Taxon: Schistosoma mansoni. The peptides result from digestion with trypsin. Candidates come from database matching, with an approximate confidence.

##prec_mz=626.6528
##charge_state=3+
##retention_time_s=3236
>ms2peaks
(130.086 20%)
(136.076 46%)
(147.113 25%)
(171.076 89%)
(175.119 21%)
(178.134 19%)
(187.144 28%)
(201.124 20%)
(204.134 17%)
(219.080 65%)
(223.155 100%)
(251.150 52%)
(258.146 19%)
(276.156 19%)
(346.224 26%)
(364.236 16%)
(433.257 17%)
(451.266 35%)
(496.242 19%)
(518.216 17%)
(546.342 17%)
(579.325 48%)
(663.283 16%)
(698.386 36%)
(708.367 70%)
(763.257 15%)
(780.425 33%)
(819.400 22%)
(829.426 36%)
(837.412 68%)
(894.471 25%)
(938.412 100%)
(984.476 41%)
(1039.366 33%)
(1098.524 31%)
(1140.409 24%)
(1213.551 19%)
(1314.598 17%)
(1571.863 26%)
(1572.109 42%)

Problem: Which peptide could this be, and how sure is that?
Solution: HILSLTDNFEEFREK
Confidence: firm
Lower-ranked matches: n/a

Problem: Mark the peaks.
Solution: 130.086 y1-NH3; 147.113 y1; 201.124 internal LS; 223.155 a2; 251.150 b2; 258.146 y2-H2O; 276.156 y2; 346.224 b3-H2O; 364.236 b3; 433.257 b4-H2O; 451.266 b4; 546.342 b5-H2O; 579.325 y4; 708.367 y5; 780.425 b7; 819.400 y6-H2O; 837.412 y6; 894.471 b8; 984.476 y7; 1098.524 y8; 1213.551 y9; 1314.598 y10

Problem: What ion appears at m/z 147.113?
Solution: m/z: 147.113 | Ion: y1 | Description: the last residue (K), charge 1+